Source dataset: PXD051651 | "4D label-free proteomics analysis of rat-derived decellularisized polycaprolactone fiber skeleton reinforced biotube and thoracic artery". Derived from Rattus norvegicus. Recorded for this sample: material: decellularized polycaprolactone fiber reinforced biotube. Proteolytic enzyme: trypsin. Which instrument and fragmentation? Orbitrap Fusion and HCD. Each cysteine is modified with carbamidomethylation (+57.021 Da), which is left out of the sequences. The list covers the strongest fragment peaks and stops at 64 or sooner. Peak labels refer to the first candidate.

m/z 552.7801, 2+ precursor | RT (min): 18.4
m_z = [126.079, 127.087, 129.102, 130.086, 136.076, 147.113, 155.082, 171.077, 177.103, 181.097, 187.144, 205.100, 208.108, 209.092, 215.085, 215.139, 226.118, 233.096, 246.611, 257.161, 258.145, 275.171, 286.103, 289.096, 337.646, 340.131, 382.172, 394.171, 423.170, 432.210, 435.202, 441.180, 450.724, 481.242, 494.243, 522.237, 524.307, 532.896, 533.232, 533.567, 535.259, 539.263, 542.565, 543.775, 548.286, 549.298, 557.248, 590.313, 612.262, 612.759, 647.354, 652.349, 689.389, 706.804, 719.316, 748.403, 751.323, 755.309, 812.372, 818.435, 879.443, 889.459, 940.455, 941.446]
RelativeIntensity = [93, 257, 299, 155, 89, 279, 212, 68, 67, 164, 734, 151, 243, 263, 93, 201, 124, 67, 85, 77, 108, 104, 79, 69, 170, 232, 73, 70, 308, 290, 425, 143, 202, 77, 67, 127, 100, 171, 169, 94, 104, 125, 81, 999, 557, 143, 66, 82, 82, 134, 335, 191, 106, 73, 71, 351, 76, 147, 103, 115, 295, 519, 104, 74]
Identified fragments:
147.113 y1
275.171 y2
435.202 y3
548.286 y4
647.354 y5
748.403 y6
879.443 y7
226.118 b2
129.102 y1-18
130.086 y1-17
257.161 y2-18
258.145 y2-17
208.108 b2-18
209.092 b2-17
340.131 b3-17
441.180 b4-17
539.263 b5-18
652.349 b6-18
812.372 b7-18
543.775 precursor-18^2
205.100 internal-MT-28
215.085 internal-MT-18
233.096 internal-MT
289.096 internal-CQ
What it could be:
1. QPMTVICQK: high, 99%
Modified residues: only the fixed ones
Formula: C46H81N13O14S2
Calculated monoisotopic mass: 1103.5467 Da
Bonds covered: 7 of 8
Protein: C4b-binding protein alpha chain (C4bpa, Q63514)
Protein positions: 306-314
Protein's organism: Rattus norvegicus
Order not shown by the fragments: Q1-P2